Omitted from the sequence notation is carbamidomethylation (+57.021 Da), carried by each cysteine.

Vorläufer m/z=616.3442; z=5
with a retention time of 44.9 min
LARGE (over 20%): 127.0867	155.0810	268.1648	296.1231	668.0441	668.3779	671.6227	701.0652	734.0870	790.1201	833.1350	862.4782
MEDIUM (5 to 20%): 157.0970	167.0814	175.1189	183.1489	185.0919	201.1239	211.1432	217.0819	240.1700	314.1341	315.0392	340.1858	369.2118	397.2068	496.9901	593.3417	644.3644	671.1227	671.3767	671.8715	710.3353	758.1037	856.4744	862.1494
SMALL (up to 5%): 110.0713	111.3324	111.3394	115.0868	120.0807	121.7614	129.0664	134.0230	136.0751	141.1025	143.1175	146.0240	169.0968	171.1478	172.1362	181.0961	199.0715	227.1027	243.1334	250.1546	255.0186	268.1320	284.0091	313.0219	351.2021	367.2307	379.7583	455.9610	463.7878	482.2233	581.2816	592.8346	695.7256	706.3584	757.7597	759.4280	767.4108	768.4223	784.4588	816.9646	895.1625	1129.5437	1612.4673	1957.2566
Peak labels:
y(1)+ +R 175.1189
y(7)++ 463.7878
y(14)++ 767.4108
y(15)++ +V 816.9646
y(18)+++ +AAR 644.3644
y(19)+++ +A 668.0441
y(20)+++ +V 701.0652
y(21)+++ +V 734.0870
y(22)+++ +A 757.7597
y(23)+++ +P 790.1201
y(24)+++ +E 833.1350
y(25)+++ +S 862.1494
b(2)+ +GP 155.0810
b(3)+ +L 268.1648
b(4)+ +E 397.2068
b(7)+ +PSE 710.3353
b(3)-H2O+ 250.1546
a(2)+ 127.0867
a(3)+ 240.1700
a(4)+ 369.2118
internal AG 129.0664
internal PA-CO 141.1025
internal VG 157.0970
internal PS-H2O 167.0814
internal PA 169.0968
internal PL-CO 183.1489
internal PS 185.0919
internal SE-H2O 199.0715
internal PL 211.1432
internal SE 217.0819
internal EP 227.1027
internal LE 243.1334
internal EPS-H2O 296.1231
internal EPS 314.1341
internal PLE 340.1858
internal PAVV 367.2307
internal PSEPA 482.2233
immonium H 110.0713
y(19)+++ isotope 668.3779
y(25)+++ isotope 862.4782
Call: GPLEPSEPAVVAAARVGVGHAGEWARKPLR
Estimated confidence: fairly high, 90%
Not ruled out: -
Formula: C137H221N43O38
Explained intensity: 76%
Taxon: Homo sapiens

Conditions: The biological source of the sample is Homo sapiens. Proteins were subjected to digestion with trypsin. The fragments were produced by HCD.